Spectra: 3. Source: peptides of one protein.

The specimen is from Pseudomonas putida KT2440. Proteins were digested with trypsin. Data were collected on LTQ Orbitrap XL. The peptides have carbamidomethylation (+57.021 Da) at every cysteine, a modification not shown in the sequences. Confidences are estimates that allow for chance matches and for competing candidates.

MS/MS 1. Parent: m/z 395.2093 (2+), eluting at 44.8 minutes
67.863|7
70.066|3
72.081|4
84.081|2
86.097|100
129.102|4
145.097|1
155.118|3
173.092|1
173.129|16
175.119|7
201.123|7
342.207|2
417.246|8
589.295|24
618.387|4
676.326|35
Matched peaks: 175.119: y1, 417.246: y3, 589.295: y5, 676.326: y6, 201.123: b2, 173.129: a2, 86.097: immonium L/I
Peptide candidates:
1. LSGDLER 0.99

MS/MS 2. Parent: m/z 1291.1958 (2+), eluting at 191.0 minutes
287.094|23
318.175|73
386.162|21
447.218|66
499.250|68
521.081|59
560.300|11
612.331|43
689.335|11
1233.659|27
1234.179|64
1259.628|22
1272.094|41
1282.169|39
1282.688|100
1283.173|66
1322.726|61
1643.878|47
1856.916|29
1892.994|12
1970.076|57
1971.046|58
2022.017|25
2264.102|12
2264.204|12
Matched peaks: 318.175: y3, 447.218: y4, 560.300: y5, 689.335: y6, 1259.628: y12, 1643.878: y15, 1970.076: y18, 1233.659: y23 2+, 287.094: b3, 386.162: b4, 499.250: b5, 612.331: b6, 1322.726: b12, 1892.994: b18, 2264.204: b21, 1282.169: p-H2O 2+, 1282.688: p-NH3 2+
Peptide candidates:
1. DGNVLIINVVERPSVSSIEIEGNK 0.90

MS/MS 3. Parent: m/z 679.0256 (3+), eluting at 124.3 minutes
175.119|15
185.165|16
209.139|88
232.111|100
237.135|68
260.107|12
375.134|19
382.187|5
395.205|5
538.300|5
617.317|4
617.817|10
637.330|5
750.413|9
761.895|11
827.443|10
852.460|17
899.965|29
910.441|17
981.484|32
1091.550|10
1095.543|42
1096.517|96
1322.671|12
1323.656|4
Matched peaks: 175.119: y1, 538.300: y4, 852.460: y7, 1095.543: y9, 1322.671: y11, 761.895: y13 2+, 899.965: y15 2+, 237.135: b2, 827.443: b7, 382.187: b3-H2O, 209.139: a2
Peptide candidates:
1. HVYITVNINEGEKYTVR 0.99
Further peaks fit a co-eluting peptide: CVDACIEIGYR (2+, m/z 678.31): 260.107: b2, 375.134: b3, 395.205: y3, 637.330: y5, 750.413: y6, 910.441: y7, 981.484: y8, 1096.517: y9

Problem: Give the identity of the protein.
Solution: Outer membrane protein assembly factor BamA (bamA, Q88HI4).

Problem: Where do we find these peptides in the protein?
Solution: DGNVLIINVVERPSVSSIEIEGNK (79-102), LSGDLER (218-224), HVYITVNINEGEKYTVR (252-268).

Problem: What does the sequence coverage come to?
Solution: Together they cover 48 out of 787 residues (6%).